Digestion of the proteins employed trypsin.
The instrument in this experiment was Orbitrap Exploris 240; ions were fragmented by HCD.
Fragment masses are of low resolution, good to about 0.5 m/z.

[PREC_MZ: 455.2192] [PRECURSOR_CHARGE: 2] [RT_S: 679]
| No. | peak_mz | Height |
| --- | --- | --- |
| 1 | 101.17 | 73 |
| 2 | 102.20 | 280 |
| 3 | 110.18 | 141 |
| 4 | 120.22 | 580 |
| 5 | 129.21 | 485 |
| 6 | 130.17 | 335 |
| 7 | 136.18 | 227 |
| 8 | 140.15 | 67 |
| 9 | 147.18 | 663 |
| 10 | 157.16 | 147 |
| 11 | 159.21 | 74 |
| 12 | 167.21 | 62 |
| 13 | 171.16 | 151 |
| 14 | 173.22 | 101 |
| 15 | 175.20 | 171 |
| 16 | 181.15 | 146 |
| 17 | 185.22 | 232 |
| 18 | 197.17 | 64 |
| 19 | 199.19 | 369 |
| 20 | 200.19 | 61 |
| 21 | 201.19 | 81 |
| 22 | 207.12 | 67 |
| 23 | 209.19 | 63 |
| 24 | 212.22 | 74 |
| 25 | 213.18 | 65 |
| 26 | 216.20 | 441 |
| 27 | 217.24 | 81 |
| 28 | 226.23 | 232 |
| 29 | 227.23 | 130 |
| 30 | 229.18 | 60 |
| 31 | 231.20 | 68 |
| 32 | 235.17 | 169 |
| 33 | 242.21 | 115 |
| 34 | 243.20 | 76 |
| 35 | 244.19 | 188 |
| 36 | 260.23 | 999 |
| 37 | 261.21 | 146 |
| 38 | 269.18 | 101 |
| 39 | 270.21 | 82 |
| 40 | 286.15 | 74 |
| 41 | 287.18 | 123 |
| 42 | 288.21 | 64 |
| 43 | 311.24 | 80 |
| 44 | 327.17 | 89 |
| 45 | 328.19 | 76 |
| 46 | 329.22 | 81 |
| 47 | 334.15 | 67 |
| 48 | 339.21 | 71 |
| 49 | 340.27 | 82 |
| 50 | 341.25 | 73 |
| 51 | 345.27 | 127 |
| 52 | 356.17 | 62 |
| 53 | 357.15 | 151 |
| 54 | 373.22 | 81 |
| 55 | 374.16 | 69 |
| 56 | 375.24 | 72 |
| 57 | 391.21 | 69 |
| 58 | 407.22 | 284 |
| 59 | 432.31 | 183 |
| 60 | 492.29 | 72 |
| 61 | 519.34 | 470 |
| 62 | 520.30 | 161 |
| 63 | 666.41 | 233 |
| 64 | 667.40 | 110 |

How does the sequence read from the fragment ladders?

The neutral mass is 908.424 Da for the 2+ precursor at m/z 455.2192.

y ladder, read from the C-terminal end, beginning with water plus a proton (19.018):
y1 147.18: +128.16 = K/Q
y2 260.23: +113.05 = L/I
y3 375.24: +115.01 = D
y4 432.31: +57.07 = G
y5 519.34: +87.03 = S
y6 666.41: +147.07 = F
Subtracting the last y ion from MH+: 243.02 = a gap that could be D + K/Q, or E + N, or G + W, or R + S

Take a proton (1.007) as the start and read the b series from the N-terminus:
b2 244.19: +243.18 = a gap that could be D + K/Q, or E + N, or G + W, or R + S
b3 391.21: +147.02 = F

Reading, N- to C-terminus: <243.18>FSGDL(K/Q) (unresolved stretches are given as masses). L = Leu or Ile.

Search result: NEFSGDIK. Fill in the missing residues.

- NE: calculated 243.086, observed 243.18
Whole peptide: calculated 908.424 Da, measured 908.424.

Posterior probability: 0.99
What each peak is:
120.22 Imm-F
129.21 y1-H2O
147.18 y1
216.20 a2
226.23 b2-H2O
242.21 y2-H2O
244.19 b2
260.23 y2
373.22 b3-H2O
375.24 y3
391.21 b3
432.31 y4
519.34 y5
520.30 y5 13C
666.41 y6
667.40 y6 13C